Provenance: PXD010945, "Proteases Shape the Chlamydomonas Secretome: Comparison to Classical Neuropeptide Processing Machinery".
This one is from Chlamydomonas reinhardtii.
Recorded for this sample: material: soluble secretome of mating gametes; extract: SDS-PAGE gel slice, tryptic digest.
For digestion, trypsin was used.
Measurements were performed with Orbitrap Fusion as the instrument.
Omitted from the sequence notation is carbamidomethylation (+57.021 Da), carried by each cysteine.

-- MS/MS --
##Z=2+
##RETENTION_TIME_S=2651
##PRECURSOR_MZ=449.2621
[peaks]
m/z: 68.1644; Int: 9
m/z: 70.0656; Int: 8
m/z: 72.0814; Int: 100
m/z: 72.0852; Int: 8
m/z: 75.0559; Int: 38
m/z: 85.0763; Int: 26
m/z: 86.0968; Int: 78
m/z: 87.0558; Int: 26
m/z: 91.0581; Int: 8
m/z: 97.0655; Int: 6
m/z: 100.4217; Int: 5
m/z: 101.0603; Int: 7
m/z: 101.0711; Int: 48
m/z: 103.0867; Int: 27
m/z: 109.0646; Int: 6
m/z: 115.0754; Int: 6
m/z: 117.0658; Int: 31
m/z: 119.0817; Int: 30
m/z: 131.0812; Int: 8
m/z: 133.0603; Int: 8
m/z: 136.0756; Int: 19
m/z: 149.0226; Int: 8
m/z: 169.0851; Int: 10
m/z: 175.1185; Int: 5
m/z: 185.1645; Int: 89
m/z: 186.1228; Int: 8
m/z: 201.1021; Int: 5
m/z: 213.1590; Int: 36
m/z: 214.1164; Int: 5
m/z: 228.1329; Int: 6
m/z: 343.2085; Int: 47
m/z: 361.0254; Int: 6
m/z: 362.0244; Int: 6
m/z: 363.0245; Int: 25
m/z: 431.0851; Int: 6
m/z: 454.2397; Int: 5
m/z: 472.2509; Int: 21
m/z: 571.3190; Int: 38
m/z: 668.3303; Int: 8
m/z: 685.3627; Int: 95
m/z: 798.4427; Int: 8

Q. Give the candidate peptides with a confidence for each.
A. {"VLNVEPAR": 0.99}

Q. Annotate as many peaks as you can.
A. 70.0656 immonium P, 72.0814 immonium V, 86.0968 immonium L/I, 87.0558 immonium N, 175.1185 y1, 185.1645 a2, 186.1228 internal NV-CO, 213.1590 b2, 214.1164 internal NV, 228.1329 internal LN, 343.2085 y3, 454.2397 y4-H2O, 472.2509 y4, 571.3190 y5, 668.3303 y6-NH3, 685.3627 y6, 798.4427 y7

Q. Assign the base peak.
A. It is immonium V at m/z 72.0814: the immonium ion of valine.

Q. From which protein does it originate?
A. Glutaredoxin-dependent peroxiredoxin (CHLRE_10g449550v5, A8HZQ4), residues 140 to 147.